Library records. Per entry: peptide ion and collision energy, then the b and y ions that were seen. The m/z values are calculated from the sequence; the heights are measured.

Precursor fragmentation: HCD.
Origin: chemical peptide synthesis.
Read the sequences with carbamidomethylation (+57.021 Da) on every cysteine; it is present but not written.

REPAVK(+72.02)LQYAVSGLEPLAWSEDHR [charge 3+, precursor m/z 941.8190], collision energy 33
175.119 24 <y1>,
312.178 62 <y2>,
377.216 22 <b6++>,
433.758 6 <b7++>,
454.241 6 <b4>,
497.788 10 <b8++>,
553.309 24 <b5>,
555.770 13 <y9++>,
579.319 39 <b9++>,
614.838 22 <b10++>,
643.279 15 <y5>,
664.372 6 <b11++>,
707.888 4 <b12++>,
736.399 10 <b13++>,
753.425 31 <b6>,
829.359 21 <y6>,
866.509 21 <b7>,
900.396 20 <y7>,
915.444 17 <y16++>,
962.531 14 <b17++>,
994.568 45 <b8>,
1013.480 5 <y8>,
1110.533 100 <y9>,
1157.631 13 <b9>,
1185.608 44 <y20++>,
1228.668 24 <b10>,
1239.575 19 <y10>,
1327.737 17 <b11>,
1352.659 6 <y11>,
1409.681 14 <y12>,
1414.769 7 <b12>,
1471.790 15 <b13>,
1496.713 27 <y13>,
1595.781 5 <y14>,
1666.818 5 <y15>,
1713.917 12 <b15>

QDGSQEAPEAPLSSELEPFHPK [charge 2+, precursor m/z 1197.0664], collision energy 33
244.166 74 <y2>,
381.224 32 <y3>,
388.146 26 <b4>,
625.346 100 <y5>,
1170.579 32 <y10>,
1380.716 68 <y12>,
1677.848 62 <y15>

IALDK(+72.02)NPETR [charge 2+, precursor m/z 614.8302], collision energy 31
175.119 24 <y1>,
185.128 100 <b2>,
276.167 32 <y2>,
298.213 6 <b3>,
364.203 1 <b6++>,
405.209 4 <y3>,
408.714 13 <y6++>,
413.239 12 <b4>,
466.228 5 <y7++>,
477.251 1 <b8++>,
502.262 81 <y4>,
522.770 17 <y8++>,
558.288 8 <y9++>,
613.356 3 <b5>,
616.305 61 <y5>,
727.398 4 <b6>,
816.421 54 <y6>,
931.448 90 <y7>,
1044.532 66 <y8>,
1054.542 4 <b9>,
1115.569 25 <y9>

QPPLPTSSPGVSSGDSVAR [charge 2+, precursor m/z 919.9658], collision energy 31
175.119 19 <y1>,
226.119 10 <b2>,
246.156 7 <y2>,
323.171 2 <b3>,
345.224 2 <y3>,
432.257 9 <y4>,
516.259 5 <y11++>,
547.283 2 <y5>,
559.775 6 <y12++>,
603.291 4 <y13++>,
604.305 8 <y6>,
691.337 100 <y7>,
702.342 50 <y15++>,
778.369 10 <y8>,
807.410 7 <y17++>,
808.420 5 <b8>,
855.936 6 <y18++>,
934.459 4 <y10>,
1031.512 50 <y11>,
1118.544 29 <y12>,
1205.576 36 <y13>,
1306.623 1 <y14>,
1403.676 34 <y15>,
1613.813 16 <y17>

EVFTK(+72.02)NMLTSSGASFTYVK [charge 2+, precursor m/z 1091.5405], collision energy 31
147.113 68 <y1>,
229.118 83 <b2>,
246.181 25 <y2>,
376.187 28 <b3>,
409.245 24 <y3>,
477.234 19 <b4>,
510.292 100 <y4>,
677.350 18 <b5>,
744.393 34 <y6>,
791.393 19 <b6>,
815.430 25 <y7>,
853.427 11 <y15++>,
872.451 19 <y8>,
903.951 2 <y16++>,
922.434 4 <b7>,
959.483 37 <y9>,
977.485 38 <y17++>,
1035.518 12 <b8>,
1046.515 61 <y10>,
1147.563 99 <y11>,
1260.647 77 <y12>,
1505.730 34 <y14>

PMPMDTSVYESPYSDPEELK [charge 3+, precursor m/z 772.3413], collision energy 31
147.113 20 <y1>,
229.101 40 <b2>,
260.197 27 <y2>,
308.171 2 <y5++>,
365.685 2 <y6++>,
389.239 9 <y3>,
457.194 7 <b4>,
490.732 3 <y8++>,
518.282 2 <y4>,
539.259 33 <y9++>,
572.221 13 <b5>,
582.775 8 <y10++>,
615.335 100 <y5>,
673.268 11 <b6>,
728.828 1 <y12++>,
730.362 10 <y6>,
760.300 15 <b7>,
817.394 34 <y7>,
859.369 21 <b8>,
872.402 1 <y15++>,
980.457 27 <y8>,
995.435 1 <y17++>,
1022.432 12 <b9>,
1043.962 1 <y18++>,
1077.510 66 <y9>,
1109.482 2 <y19++>,
1151.475 1 <b10>,
1164.542 22 <y10>,
1238.507 3 <b11>,
1293.584 5 <y11>,
1456.648 4 <y12>

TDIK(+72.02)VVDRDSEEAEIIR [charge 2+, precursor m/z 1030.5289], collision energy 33
175.119 25 <y1>,
217.082 2 <b2>,
288.203 3 <y2>,
330.166 2 <b3>,
401.287 10 <y3>,
530.282 7 <b4>,
530.330 2 <y4>,
601.307 2 <b10++>,
601.367 15 <y5>,
609.310 62 <y10++>,
629.350 5 <b5>,
666.823 2 <y11++>,
716.357 3 <y12++>,
728.419 2 <b6>,
730.349 3 <b12++>,
730.409 5 <y6>,
765.868 2 <b13++>,
765.892 2 <y13++>,
830.389 3 <b14++>,
865.950 4 <y14++>,
922.492 100 <y15++>,
946.484 18 <y8>,
980.005 2 <y16++>,
999.547 2 <b8>,
1061.511 6 <y9>,
1114.574 14 <b9>,
1201.606 2 <b10>,
1217.612 4 <y10>,
1330.649 8 <b11>,
1431.707 2 <y12>,
1459.691 6 <b12>,
1530.728 5 <b13>,
1659.771 14 <b14>,
1772.855 5 <b15>,
1885.939 5 <b16>